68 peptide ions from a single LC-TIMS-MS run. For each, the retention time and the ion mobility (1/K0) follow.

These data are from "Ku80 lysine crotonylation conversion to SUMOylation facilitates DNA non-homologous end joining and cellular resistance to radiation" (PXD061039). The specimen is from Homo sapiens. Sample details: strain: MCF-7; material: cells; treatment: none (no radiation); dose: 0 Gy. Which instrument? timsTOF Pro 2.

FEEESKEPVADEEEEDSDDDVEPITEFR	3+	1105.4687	44.9	1.061
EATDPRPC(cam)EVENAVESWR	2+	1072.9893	40.7	1.186
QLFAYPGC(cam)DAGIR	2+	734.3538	42.3	1.014
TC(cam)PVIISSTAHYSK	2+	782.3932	16.3	1.125
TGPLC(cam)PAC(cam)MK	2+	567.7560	15.1	0.877
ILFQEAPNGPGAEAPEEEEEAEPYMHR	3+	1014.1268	45.9	1.025
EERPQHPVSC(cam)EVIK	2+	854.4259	6.9	1.059
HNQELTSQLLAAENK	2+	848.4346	24.1	1.081
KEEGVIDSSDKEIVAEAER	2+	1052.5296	23.9	1.201
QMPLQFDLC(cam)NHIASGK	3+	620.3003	46.5	0.897
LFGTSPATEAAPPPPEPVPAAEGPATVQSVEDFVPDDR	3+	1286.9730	72.8	1.128
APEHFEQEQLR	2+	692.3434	9.1	0.995
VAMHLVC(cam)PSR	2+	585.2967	13.4	0.904
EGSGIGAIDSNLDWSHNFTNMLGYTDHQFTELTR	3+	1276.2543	80.3	1.267
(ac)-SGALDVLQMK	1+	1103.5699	62.2	0.849
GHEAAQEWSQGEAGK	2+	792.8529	6.2	1.021
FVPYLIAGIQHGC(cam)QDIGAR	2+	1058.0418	55.1	1.315
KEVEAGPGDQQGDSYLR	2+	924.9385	11.9	1.108
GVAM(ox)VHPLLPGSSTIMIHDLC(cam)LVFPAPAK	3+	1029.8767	78.5	1.266
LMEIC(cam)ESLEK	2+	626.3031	33.6	0.946
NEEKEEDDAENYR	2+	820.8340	5.8	1.060
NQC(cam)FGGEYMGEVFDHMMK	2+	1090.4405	62.6	1.263
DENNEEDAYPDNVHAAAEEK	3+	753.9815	14.4	0.948
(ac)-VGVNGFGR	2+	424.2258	25.3	0.778
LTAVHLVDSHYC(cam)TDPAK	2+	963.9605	22.9	1.226
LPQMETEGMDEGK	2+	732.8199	22.3	1.005
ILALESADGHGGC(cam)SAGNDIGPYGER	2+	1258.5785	34.6	1.319
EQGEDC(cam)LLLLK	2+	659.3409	45.4	0.995
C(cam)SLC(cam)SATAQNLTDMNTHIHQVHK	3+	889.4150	26.0	1.086
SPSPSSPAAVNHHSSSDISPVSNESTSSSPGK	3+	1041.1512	11.8	1.014
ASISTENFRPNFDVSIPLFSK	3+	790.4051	75.3	0.934
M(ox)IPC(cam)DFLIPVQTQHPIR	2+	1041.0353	54.6	1.300
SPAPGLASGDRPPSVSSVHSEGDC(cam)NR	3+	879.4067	16.3	1.099
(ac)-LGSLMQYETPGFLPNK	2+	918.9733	74.9	1.152
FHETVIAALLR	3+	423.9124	47.5	0.765
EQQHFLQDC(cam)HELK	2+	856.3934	11.3	1.113
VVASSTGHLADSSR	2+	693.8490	5.8	1.043
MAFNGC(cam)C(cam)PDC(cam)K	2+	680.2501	12.0	0.958
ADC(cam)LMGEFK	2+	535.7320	28.9	0.860
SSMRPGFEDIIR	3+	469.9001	32.6	0.773
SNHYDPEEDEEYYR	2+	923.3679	14.8	1.114
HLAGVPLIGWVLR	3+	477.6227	74.8	0.830
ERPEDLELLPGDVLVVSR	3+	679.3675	65.6	0.867
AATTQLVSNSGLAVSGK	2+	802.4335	28.0	1.064
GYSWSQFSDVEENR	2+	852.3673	41.7	1.073
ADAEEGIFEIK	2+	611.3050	40.6	0.927
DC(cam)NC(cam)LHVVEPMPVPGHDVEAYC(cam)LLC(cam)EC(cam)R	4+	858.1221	61.4	0.914
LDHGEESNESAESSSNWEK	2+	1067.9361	8.2	1.164
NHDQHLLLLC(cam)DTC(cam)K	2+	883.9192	22.2	1.123
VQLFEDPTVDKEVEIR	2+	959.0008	47.1	1.187
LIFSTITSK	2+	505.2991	35.5	0.854
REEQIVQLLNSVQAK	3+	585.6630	47.1	0.886
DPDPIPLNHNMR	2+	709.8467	23.0	1.023
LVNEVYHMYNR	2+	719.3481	22.7	1.035
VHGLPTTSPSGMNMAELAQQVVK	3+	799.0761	58.4	0.997
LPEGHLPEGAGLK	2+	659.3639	21.0	1.006
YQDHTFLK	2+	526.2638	8.6	0.861
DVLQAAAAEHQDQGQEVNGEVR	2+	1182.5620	24.3	1.337
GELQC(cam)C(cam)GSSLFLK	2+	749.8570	38.5	1.031
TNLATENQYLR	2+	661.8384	21.4	0.974
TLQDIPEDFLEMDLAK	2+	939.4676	79.6	1.162
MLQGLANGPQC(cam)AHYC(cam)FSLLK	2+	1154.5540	54.9	1.331
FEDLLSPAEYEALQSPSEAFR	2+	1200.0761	76.0	1.292
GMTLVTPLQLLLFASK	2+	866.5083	88.6	1.128
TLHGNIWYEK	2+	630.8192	16.1	0.954
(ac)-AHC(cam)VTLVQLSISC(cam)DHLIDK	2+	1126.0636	59.5	1.343
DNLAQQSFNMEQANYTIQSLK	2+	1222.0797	61.4	1.291
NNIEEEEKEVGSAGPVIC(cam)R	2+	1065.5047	29.5	1.225